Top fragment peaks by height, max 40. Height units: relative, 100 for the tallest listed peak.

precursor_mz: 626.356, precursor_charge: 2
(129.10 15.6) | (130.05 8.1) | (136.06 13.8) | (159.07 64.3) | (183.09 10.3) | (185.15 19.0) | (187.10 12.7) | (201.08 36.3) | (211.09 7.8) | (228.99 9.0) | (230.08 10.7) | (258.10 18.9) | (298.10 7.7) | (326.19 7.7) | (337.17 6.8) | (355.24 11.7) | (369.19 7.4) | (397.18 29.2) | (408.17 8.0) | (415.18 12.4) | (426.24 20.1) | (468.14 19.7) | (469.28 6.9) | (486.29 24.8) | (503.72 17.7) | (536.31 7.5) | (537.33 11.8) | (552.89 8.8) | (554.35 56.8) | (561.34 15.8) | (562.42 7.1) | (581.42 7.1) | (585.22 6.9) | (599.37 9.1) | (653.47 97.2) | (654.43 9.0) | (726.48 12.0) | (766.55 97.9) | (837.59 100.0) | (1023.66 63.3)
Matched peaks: 159.07 = imm(W); 185.15 = y1; 201.08 = a2; 211.09 = b2-H2O; 298.10 = y2; 337.17 = y3-H2O; 355.24 = y3; 397.18 = b3-H2O; 415.18 = b3; 426.24 = y4; 468.14 = b4-H2O; 486.29 = b4; 536.31 = y5-H2O; 537.33 = y5-NH3; 554.35 = y5; 581.42 = b5-H2O; 599.37 = b5; 653.47 = y6; 654.43 = y6 M+1; 766.55 = y7; 837.59 = y8; 1023.66 = y9
Potential peptides:
* EVWALVQAGIR(+10) [99%]
Formula: C51[13C]6H92N12[15N]4O15 | Explained intensity: 78% | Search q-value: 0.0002 | Source protein: Fatty acid synthase (FASN, P49327) | Position in protein: 1809-1819 | Protein's organism: Homo sapiens | Residues whose order the peaks leave open: E1-V2

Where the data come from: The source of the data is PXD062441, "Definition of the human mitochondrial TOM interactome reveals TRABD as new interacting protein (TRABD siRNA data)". Taxon: Homo sapiens. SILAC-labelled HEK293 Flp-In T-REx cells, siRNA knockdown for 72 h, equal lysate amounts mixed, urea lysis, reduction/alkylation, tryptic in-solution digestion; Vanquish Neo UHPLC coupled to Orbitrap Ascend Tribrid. Sample details: strain: HEK293 Flp-In T-REx; material: whole cell lysate; medium: SILAC DMEM high glucose with 10% dialyzed FBS; time: 72 h after siRNA transfection; silac mix: TRABD siRNA versus non-targeting siRNA. Protein digestion was performed with trypsin. Which instrument and fragmentation? Orbitrap Ascend and HCD. Low-resolution MS/MS; allow 0.5 m/z on fragment masses.